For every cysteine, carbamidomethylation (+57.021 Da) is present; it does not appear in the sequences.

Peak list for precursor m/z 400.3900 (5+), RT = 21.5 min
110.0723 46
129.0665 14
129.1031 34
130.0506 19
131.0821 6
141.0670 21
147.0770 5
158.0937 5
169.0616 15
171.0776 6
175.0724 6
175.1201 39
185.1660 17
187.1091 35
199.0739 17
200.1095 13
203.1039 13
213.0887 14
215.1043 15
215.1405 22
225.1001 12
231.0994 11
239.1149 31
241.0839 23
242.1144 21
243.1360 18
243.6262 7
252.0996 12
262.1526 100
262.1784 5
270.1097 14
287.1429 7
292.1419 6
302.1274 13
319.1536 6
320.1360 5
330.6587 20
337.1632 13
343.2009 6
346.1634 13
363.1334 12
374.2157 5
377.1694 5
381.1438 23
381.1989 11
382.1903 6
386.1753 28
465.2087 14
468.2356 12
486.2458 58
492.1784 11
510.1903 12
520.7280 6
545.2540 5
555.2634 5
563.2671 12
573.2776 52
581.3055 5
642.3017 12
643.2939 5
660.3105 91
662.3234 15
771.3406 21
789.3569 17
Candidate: [Acetyl]-GTHKDVLEEGTESSSHSR (prob. 0.90)
PTMs: acetylation on the N-terminus
Calculated mass: 1996.9086 Da
Explained intensity: 67%
Bond coverage: 7 of 17
From protein: Dickkopf-like protein 1 (DKKL1, Q9UK85)
Location: 207-224
Species: Homo sapiens
Observed mass: 1996.914 Da
Interpreted peaks:
110.0723 46 immonium H
129.0665 14 unknown
129.1031 34 unknown
130.0506 19 unknown
131.0821 6 unknown
141.0670 21 unknown
147.0770 5 internal SS-28
158.0937 5 y1-17
169.0616 15 unknown
171.0776 6 unknown
175.0724 6 internal SS
175.1201 39 y1
185.1660 17 unknown
187.1091 35 internal DV-28
199.0739 17 unknown
200.1095 13 y3^2
203.1039 13 internal TE-28
213.0887 14 internal TE-18
215.1043 15 internal DV
215.1405 22 internal LE-28
225.1001 12 internal SH
231.0994 11 internal TE
239.1149 31 internal TH
241.0839 23 unknown
242.1144 21 unknown
243.1360 18 internal LE
243.6262 7 y4^2
252.0996 12 unknown
262.1526 100 y2
262.1784 5 unknown
270.1097 14 unknown
287.1429 7 y5^2
292.1419 6 unknown
302.1274 13 unknown
319.1536 6 unknown
320.1360 5 b3-18
330.6587 20 y6^2
337.1632 13 unknown
343.2009 6 internal KDV
346.1634 13 unknown
363.1334 12 unknown
374.2157 5 unknown
377.1694 5 unknown
381.1438 23 unknown
381.1989 11 y3-18
382.1903 6 y3-17
386.1753 28 y7-18^2
465.2087 14 y9-18^2
468.2356 12 y4-18
486.2458 58 y4
492.1784 11 unknown
510.1903 12 unknown
520.7280 6 unknown
545.2540 5 unknown
555.2634 5 y5-18
563.2671 12 unknown
573.2776 52 y5
581.3055 5 unknown
642.3017 12 y6-18
643.2939 5 unknown
660.3105 91 y6
662.3234 15 b6-18
771.3406 21 y7-18
789.3569 17 y7

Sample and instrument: The sample derives from Homo sapiens. For digestion, trypsin was used. How were the ions fragmented? By HCD.